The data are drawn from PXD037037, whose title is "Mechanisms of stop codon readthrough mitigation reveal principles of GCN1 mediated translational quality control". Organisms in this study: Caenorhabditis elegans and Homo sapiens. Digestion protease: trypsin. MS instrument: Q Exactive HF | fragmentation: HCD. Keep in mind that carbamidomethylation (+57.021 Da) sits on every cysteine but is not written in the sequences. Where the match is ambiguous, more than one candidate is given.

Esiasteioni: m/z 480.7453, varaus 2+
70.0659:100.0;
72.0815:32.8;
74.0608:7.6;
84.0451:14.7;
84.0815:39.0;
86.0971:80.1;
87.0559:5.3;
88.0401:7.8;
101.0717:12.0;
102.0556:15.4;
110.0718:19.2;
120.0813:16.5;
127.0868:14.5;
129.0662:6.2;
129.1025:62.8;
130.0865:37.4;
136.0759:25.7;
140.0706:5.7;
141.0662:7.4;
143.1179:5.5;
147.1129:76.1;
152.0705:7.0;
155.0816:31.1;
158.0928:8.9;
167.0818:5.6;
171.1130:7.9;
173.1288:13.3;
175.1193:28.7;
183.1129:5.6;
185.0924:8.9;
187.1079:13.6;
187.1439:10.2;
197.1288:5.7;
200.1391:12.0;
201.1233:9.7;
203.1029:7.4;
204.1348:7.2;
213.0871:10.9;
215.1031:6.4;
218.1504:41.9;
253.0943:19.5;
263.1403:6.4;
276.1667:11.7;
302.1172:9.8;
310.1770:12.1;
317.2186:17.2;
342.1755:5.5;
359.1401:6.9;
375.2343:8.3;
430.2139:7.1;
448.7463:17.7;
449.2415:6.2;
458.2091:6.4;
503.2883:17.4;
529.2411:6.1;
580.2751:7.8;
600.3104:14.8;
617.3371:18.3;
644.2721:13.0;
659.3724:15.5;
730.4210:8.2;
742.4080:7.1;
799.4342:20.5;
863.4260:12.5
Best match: PGM[Oxidation]GVADVAK
Estimated confidence: confident, 99%
Theoretical neutral mass: 959.4746 Da | Share of listed intensity explained: 60% | Bonds covered: 9 of 9 | Protein: HMG box domain-containing protein (hmg-1.1, G5EFV4) | Location: 49-58 | Species: Caenorhabditis elegans
What each peak is: imm P 70.0659; imm V 72.0815; imm K-NH3 84.0815; imm D 88.0401; a2 127.0868; y1-H2O 129.1025; y1-NH3 130.0865; int. VA-CO 143.1179; y1 147.1129; b2 155.0816; int. VA 171.1130; int. DV-CO 187.1079; y2-H2O 200.1391; y2-NH3 201.1233; int. DV 215.1031; y2 218.1504; b3 302.1172; y3 317.2186; b4 359.1401; a5 430.2139; prec-CH4SO²⁺ 448.7463; b5 458.2091; y5 503.2883; b6 529.2411; b7-CH4SO 580.2751; b7 644.2721; y7 659.3724; y8-CH4SO 742.4080; y9-CH4SO 799.4342; y9 863.4260